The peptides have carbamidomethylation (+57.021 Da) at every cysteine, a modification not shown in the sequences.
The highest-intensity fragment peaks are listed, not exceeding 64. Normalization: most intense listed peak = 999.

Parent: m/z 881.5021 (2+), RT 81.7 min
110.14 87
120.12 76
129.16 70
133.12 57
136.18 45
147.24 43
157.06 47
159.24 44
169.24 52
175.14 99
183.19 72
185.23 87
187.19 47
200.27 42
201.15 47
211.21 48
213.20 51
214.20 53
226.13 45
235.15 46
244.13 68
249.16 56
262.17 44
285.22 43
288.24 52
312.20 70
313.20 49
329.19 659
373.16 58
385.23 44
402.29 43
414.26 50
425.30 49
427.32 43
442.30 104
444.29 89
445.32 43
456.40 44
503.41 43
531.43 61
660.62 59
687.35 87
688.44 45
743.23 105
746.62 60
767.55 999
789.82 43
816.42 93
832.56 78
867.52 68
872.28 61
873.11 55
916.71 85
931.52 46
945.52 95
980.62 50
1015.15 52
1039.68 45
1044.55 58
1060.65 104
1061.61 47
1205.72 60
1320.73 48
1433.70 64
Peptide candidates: {"LDGRPLAQLLQLDGPR": "99%"}
Modifications: none | Formula: C77H132N24O23 | Error: -0.0 ppm | Intensity explained: 50% | Bond coverage: 7 of 15 | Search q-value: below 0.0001 | Measured neutral mass: 1760.990 Da | Residues whose order the peaks leave open: L1-D2, G3-R4, P5-A7, L9-L12, G14-P15
Fragment annotation: 157.06 = y1-H2O, 175.14 = y1, 201.15 = a2, 211.21 = b2-H2O, 312.20 = y3-NH3, 329.19 = y3, 414.26 = a4, 425.30 = b4-NH3, 442.30 = b4, 444.29 = y4, 456.40 = y8++, 767.55 = y14++, 816.42 = y15-H2O++ or y15-NH3++, 1039.68 = y9, 1060.65 = b10-NH3, 1061.61 = b10-NH3 iso1, 1320.73 = y12, 1433.70 = b13

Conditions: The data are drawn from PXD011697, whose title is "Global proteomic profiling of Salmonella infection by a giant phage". The origin of the sample is Salmonella phage SPN3US. Conditions of this sample: material: cells; medium: M9CA medium with glucose. The proteins underwent trypsin digestion. Data acquired on Orbitrap Fusion Lumos. Fragments were measured at unit resolution, so match them within 0.5 m/z.